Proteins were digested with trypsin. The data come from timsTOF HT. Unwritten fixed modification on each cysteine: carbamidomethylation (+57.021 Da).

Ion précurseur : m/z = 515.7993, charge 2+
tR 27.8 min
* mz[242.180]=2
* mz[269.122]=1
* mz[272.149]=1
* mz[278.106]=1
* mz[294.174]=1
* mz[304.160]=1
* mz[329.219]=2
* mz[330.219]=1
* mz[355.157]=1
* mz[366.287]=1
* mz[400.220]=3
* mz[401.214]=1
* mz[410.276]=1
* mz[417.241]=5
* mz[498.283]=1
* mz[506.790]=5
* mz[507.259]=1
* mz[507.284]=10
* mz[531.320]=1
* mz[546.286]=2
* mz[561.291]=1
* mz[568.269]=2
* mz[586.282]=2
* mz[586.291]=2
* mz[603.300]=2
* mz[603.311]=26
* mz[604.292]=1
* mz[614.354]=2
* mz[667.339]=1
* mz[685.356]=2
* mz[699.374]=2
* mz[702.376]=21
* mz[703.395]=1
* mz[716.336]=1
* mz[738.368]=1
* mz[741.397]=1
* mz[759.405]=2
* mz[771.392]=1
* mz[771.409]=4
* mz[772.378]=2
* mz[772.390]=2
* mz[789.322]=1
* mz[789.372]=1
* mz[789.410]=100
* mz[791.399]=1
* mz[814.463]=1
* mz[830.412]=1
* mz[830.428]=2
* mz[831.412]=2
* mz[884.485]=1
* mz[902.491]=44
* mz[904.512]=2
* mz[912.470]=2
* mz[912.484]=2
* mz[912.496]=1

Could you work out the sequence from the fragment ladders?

Precursor: m/z 515.7993; charge: 2+; neutral mass: 1029.584 Da.

Reading from the C-terminal end, the y series starts at water plus a proton (19.018):
y2 304.160: +285.142 = tentatively E + R, or V + W, order unknown
y3 417.241: +113.081 = L/I
y4 546.286: +129.045 = E
y5 603.311: +57.025 = G
y6 702.376: +99.065 = V
y7 789.410: +87.034 = S
y8 902.491: +113.081 = L/I
The whole peptide (MH+) lies 128.10 above the last y ion, matching K

b ladder as read from the N-terminus, with a proton (1.007) as the base:
b? 329.219: +328.212 = an unresolved gap
b? 614.354: +285.135 = tentatively E + R, or V + W, order unknown
Last b -> MH+ - H2O (whole peptide): 398.23 = an unresolved gap

These singly charged ions give only part of the sequence: KLSVGEL{285.142}. Each L may be isoleucine.

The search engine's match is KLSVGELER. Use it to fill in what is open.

Gap 285.142 -> ER (285.144)
Its calculated mass is 1029.582 Da, and the precursor gives 1029.584.

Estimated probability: 0.99
Fragment matches: 304.16 [y_2+], 329.22 [b_3+], 400.22 [y_3-NH3+], 410.28 [b_4-H2O+], 417.24 [y_3+], 506.79 [parent-H2O++], 507.28 [parent-NH3++], 546.29 [y_4+], 586.28 [y_5-NH3+], 603.31 [y_5+], 614.35 [b_6+], 685.36 [y_6-NH3+], 702.38 [y_6+], 771.39 [y_7-H2O+], 772.38 [y_7-NH3+], 789.41 [y_7+], 884.49 [y_8-H2O+], 902.49 [y_8+]